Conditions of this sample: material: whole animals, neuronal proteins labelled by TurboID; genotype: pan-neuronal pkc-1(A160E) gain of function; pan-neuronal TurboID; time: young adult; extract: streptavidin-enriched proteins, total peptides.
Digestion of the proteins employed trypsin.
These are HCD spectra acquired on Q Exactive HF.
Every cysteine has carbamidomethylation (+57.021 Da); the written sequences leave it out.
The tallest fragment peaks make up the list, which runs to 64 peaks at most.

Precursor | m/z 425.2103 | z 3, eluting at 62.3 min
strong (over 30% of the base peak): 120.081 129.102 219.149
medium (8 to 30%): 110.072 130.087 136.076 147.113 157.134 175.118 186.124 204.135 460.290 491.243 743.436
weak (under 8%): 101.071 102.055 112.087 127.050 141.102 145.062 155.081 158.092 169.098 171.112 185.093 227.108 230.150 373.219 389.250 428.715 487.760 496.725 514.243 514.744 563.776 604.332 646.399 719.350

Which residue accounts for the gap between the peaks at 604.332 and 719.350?
Between the peaks lies a gap of 115.018, matching aspartate (D), for which the residue mass is 115.027.

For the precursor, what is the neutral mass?
The m/z less the proton mass (1.00728), all multiplied by 3, is 1272.609 Da.

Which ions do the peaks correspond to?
{"147.113": "y1 +K", "204.135": "y2 +G", "491.243": "y5 +ASE", "604.332": "y6 +I", "719.350": "y7 +D", "428.715": "y8++ +H", "514.243": "y10++ +GN", "563.776": "y11++ +V", "129.102": "y1-H2O", "130.087": "y1-NH3", "186.124": "y2-H2O", "219.149": "a2", "102.055": "immonium E", "110.072": "immonium H", "120.081": "immonium F", "514.744": "y10++ M+1"}

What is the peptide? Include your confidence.
FVGNHDIASEGK
Match confidence: almost certain